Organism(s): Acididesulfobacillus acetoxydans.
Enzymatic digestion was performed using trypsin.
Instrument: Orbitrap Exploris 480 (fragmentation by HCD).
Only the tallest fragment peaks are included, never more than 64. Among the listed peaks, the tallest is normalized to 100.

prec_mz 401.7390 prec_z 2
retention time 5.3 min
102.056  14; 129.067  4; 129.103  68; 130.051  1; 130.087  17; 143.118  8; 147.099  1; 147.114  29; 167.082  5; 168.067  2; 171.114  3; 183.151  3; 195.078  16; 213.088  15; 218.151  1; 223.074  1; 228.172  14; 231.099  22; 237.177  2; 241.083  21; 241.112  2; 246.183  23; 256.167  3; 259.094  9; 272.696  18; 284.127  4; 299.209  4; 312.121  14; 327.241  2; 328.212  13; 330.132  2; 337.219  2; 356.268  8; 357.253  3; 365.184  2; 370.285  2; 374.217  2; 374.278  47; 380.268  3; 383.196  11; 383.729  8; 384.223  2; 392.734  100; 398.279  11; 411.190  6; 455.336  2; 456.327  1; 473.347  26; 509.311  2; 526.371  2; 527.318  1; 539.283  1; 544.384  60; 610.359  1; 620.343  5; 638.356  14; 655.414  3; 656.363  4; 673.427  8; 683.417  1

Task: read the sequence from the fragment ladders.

Neutral precursor mass: 801.463 Da, from m/z 401.7390 at charge 2+.

y series from the C-terminal end, starting value H2O + H+ (19.018):
y1 147.114: +128.096 = K
y2 246.183: +99.069 = V
y3 374.278: +128.095 = K
y4 473.347: +99.069 = V
y5 544.384: +71.037 = A
y6 673.427: +129.043 = E
Taking the last y ion from MH+ leaves 129.04 = E

For the b series, read from the N-terminus and start from a proton (1.007):
b2 259.094: +258.087 = perhaps E + E
b3 330.132: +71.038 = A
b ion 656.363: +326.231 = a stretch that the mass alone does not identify
Last b ion to MH+ minus water: 128.10 = K

Spectrum assigned to EEAVKVK (calc. 801.460 Da).

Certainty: 99%
Marked peaks: a1 (102.056), y1-H2O (129.103), y1-NH3 (130.087), internal AV-CO (143.118), y1 (147.114), internal AV (171.114), y2-H2O (228.172), a2 (231.099), y4++ (237.177), b2-H2O (241.083), y2 (246.183), b2 (259.094), y5++ (272.696), internal AVK (299.209), b3-H2O (312.121), internal VKV (327.241), y6-H2O++ (328.212), b3 (330.132), y6++ (337.219), y3-H2O (356.268), y3-NH3 (357.253), y3 (374.278), parent-H2O++ (392.734), internal AVKV (398.279), b4-H2O (411.190), y4-H2O (455.336), y4 (473.347), b5-H2O (539.283), y5 (544.384), b6-H2O (638.356), y6-H2O (655.414), b6 (656.363), y6 (673.427)